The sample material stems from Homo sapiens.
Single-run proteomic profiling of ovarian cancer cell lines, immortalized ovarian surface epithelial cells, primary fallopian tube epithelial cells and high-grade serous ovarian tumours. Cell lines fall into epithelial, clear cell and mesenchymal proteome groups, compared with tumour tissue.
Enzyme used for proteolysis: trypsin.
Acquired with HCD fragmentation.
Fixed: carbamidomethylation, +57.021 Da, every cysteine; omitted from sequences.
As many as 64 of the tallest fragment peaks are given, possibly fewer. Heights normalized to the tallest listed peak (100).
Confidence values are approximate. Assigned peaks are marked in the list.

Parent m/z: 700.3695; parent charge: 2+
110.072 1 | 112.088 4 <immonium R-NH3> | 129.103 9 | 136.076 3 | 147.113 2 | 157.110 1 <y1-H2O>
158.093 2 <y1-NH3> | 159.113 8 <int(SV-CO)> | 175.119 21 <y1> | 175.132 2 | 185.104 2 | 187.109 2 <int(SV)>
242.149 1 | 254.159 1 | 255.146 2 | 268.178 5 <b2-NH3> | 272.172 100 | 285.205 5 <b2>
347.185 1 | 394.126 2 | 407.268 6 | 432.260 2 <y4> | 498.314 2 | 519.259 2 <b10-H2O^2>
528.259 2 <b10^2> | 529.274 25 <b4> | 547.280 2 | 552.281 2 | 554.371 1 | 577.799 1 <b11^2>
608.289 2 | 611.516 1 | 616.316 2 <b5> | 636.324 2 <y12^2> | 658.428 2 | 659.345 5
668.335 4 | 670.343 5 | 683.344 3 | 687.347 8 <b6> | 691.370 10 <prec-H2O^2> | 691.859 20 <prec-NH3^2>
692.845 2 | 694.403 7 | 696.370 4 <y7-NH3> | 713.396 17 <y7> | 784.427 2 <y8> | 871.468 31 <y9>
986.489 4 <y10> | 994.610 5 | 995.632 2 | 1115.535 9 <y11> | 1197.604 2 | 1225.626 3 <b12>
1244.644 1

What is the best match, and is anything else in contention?
KREDSAPPSSVAR
Confidence: very high